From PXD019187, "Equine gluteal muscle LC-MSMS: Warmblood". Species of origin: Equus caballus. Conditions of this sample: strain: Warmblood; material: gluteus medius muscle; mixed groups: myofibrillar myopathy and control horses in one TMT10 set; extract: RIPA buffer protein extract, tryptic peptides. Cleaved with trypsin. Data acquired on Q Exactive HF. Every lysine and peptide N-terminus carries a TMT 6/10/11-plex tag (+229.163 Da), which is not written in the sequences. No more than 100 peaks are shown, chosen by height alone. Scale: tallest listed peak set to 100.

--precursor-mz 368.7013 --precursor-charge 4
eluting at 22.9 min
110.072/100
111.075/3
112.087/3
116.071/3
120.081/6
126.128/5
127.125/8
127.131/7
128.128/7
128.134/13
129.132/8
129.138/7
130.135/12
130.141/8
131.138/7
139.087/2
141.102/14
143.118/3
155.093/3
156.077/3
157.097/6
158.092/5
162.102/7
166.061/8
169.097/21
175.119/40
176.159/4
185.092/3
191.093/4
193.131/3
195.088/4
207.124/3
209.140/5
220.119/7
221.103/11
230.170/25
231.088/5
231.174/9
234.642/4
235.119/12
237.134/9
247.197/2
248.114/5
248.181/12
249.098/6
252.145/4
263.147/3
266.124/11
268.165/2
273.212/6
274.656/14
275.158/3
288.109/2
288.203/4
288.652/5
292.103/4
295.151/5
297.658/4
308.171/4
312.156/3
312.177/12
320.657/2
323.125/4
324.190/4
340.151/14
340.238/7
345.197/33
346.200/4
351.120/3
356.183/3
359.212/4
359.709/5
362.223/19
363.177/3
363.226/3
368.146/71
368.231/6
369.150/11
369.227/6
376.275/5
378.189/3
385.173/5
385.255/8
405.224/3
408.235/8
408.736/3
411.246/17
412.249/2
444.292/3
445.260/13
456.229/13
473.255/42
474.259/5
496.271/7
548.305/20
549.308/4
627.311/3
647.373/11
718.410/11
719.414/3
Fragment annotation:
175.119: y1+
312.177: y2+
411.246: y3+
548.305: y4+
274.656: y4++
647.373: y5+
324.190: y5++
718.410: y6+
359.709: y6++
408.235: y7++
345.197: b1+
473.255: b2+
158.092: y1-NH3+
295.151: y2-NH3+
456.229: b2-NH3+
445.260: a2+
141.102: internal-PA-CO
157.097: internal-PS-CO
169.097: internal-PA
185.092: internal-PS
209.140: internal-VH-CO
237.134: internal-VH
268.165: internal-PAV
308.171: internal-AVH
405.224: internal-PAVH
110.072: immonium H
112.087: immonium R-NH3
230.170: whole tag
126.128: reporter
127.125: reporter
127.131: reporter
128.128: reporter
128.134: reporter
129.132: reporter
129.138: reporter
130.135: reporter
130.141: reporter
131.138: reporter
111.075: immonium H iso1
231.174: whole tag iso1
275.158: y4++ iso1
346.200: b1+ iso1
408.736: y7++ iso1
412.249: y3+ iso1
474.259: b2+ iso1
549.308: y4+ iso1
719.414: y6+ iso1
Sequence: DQPSPAVHVHR
Conf.: very strong
Intensity explained: 62% | Backbone bonds with an ion: 9 of 10 | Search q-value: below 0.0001 | Precursor neutral mass: 1470.776 Da | Residues the ladder does not order: P3-S4